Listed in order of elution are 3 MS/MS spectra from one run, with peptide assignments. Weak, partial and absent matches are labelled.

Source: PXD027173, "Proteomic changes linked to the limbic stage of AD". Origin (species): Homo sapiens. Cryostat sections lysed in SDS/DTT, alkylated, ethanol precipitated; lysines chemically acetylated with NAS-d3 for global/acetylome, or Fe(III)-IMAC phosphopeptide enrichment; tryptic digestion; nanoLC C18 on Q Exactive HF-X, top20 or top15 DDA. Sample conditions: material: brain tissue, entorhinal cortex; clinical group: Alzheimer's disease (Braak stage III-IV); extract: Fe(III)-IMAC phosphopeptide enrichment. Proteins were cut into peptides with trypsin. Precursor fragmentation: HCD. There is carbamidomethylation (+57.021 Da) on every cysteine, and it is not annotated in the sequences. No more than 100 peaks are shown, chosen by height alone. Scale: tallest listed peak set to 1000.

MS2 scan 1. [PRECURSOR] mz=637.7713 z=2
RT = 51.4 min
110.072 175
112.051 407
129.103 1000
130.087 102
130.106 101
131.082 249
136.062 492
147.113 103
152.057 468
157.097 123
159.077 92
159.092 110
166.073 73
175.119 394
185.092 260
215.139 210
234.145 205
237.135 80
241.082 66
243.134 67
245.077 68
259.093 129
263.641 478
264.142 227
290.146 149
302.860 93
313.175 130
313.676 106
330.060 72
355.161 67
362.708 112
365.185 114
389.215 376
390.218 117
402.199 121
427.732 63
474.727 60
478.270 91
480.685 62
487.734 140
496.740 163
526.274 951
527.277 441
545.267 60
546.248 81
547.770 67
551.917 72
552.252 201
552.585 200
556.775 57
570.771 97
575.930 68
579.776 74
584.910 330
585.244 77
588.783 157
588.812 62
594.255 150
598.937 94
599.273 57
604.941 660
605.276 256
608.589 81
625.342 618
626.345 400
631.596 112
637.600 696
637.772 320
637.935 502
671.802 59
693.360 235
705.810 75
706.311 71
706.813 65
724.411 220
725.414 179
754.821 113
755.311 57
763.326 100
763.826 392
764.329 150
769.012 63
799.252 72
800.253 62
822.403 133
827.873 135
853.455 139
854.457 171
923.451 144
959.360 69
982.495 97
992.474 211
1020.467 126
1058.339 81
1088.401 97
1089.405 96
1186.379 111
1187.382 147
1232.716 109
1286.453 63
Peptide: SPS[+79.9663]TESQLMSK
Probability: 0.98
Runners-up: none close
Precursor error: +1.5 ppm; Cleavages seen: 9 of 10; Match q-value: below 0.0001; Protein's organism: Homo sapiens; Observed mass: 1273.528 Da
Fragment annotation: 129.10 y1-H2O, 637.77 precursor 2+, 185.09 b2, 693.36 y6, 992.47 y9-H3PO4, 234.15 y2, 496.74 y9-H3PO4 2+, 588.78 precursor-H3PO4 2+, 594.26 y10 2+, 923.45 y8, 822.40 y7, 157.10 a2, 365.19 y3, 147.11 y1, 130.09 y1-NH3, 130.11 y1-H2O 13C, 478.27 y4, 585.24 y10-H2O 2+, 355.16 b4-H3PO4, 545.27 y10-H3PO4 2+

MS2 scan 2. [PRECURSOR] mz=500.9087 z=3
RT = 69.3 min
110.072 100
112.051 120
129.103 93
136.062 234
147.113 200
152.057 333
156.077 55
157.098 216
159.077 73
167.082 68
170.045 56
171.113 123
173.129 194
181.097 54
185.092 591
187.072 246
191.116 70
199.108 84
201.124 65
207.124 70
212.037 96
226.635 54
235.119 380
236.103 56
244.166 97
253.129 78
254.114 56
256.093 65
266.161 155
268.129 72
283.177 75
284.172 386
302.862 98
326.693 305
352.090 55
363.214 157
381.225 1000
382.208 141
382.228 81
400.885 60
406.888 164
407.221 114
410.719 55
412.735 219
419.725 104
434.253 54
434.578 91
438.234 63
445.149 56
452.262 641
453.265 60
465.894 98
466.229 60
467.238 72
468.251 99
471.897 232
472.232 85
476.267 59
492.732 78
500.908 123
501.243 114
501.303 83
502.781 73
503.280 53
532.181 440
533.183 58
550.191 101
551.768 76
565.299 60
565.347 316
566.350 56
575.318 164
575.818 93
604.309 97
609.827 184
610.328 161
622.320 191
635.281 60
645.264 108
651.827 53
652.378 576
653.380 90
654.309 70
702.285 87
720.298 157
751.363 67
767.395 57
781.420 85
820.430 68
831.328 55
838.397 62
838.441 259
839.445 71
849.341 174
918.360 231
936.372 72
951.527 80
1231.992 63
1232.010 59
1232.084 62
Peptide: SPS[+79.9663]PTLGESLAPHK
Probability: 0.75
Runners-up: PSS[+79.9663]PTLGESLAPHK (0.10); S[+79.9663]PSPTLGESLAPHK (0.10)
Protein's organism: Homo sapiens; Observed mass: 1499.704 Da
Fragment annotation, taking the likeliest candidate: 381.23 y3, 452.26 y4, 185.09 b2, 652.38 y6, 532.18 b5-H2O, 284.17 y2, 235.12 internal PH, 565.35 y5, 326.69 y6 2+, 838.44 y8, 187.07 internal GE, 471.90 y13 3+, 918.36 b9-H2O, 157.10 a2, 147.11 y1, 173.13 internal SL-CO, 622.32 b7-H3PO4, 609.83 y12-H3PO4 2+, 849.34 b8, 575.32 y11 2+, 610.33 y12-H3PO4 2+ 13C, 363.21 y3-H2O, 720.30 b7, 266.16 y2-H2O, 382.21 y7-H2O 2+, 171.11 internal LG, 500.91 precursor 3+, 501.24 precursor 3+ 13C, 645.26 b6-H2O, 419.73 y8 2+, 550.19 b5, 110.07 H immonium, 468.25 precursor-H3PO4 3+, 129.10 y1-H2O, 575.82 y11 2+ 13C, 653.38 y6 13C, 702.29 b7-H2O, 472.23 y13 3+ 13C, 781.42 y7, 199.11 internal PT, 382.23 y3 13C, 951.53 y9, 283.18 y5 2+, 159.08 internal GE-CO, 936.37 b9, 839.45 y8 13C, 207.12 internal PH-CO, 191.12 y3 2+, 820.43 y8-H2O, 167.08 b2-H2O, 751.36 b8-H3PO4, 201.12 internal SL, 838.40 b9-H3PO4, 565.30 b6-H3PO4, 453.27 y4 13C, 476.27 y9 2+, 533.18 b5-H2O 13C, 254.11 b3-H3PO4, 566.35 y5 13C, 410.72 y8-H2O 2+, 831.33 b8-H2O, 352.09 b3, 226.64 y4 2+, 434.25 y4-H2O, 181.10 internal PT-H2O

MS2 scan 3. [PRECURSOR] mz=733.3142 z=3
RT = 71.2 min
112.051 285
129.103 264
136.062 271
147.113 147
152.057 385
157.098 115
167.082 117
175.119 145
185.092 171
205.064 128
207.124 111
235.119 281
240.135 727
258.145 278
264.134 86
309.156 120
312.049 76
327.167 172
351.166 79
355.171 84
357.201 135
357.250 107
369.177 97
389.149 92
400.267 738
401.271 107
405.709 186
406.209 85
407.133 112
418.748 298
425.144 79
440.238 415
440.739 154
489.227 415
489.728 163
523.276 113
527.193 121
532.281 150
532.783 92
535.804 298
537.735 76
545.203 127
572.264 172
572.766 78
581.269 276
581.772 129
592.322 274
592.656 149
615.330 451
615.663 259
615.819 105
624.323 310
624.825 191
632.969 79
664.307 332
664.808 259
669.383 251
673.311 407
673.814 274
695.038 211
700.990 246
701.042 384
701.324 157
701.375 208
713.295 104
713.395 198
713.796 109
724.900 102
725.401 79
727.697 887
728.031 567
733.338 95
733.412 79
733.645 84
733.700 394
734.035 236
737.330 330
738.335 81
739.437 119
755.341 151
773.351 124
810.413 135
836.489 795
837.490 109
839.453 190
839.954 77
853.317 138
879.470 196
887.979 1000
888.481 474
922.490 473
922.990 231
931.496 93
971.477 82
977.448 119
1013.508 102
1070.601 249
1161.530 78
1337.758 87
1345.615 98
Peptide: M[+15.9949]GPSSS[+79.9663]PIPSPSPS[+79.9663]PTDPKR
Probability: 0.45
Runners-up: M[+15.9949]GPSSSPIPS[+79.9663]PSPS[+79.9663]PTDPKR (0.30); M[+15.9949]GPSS[+79.9663]SPIPSPSPS[+79.9663]PTDPKR (0.20)
Positional isomers that this scan does not fully resolve.
Protein's organism: Homo sapiens; Observed mass: 2196.921 Da
Fragment annotation, taking the likeliest candidate: 400.27 y3, 440.24 y8-H3PO4 2+, 489.23 y8 2+, 673.31 y12 2+, 664.31 y12-H2O 2+, 624.32 y12-H3PO4 2+, 581.27 y10 2+, 673.81 y12 2+ 13C, 664.81 y12-H2O 2+ 13C, 713.40 y6, 879.47 y8-H3PO4, 624.83 y12-H3PO4 2+ 13C, 572.26 y10-H2O 2+, 489.73 y8 2+ 13C, 440.74 y8-H3PO4 2+ 13C, 755.34 b8-H3PO4, 532.28 y10-H3PO4 2+, 175.12 y1, 853.32 b8, 357.20 y6 2+, 581.77 y10 2+ 13C, 205.06 b2, 545.20 b6-H3PO4, 977.45 y8, 401.27 y3 13C, 1345.62 y12, 369.18 internal PSPS, 532.78 y10-H3PO4 2+ 13C, 389.15 b4, 1161.53 y10, 572.77 y10-H2O 2+ 13C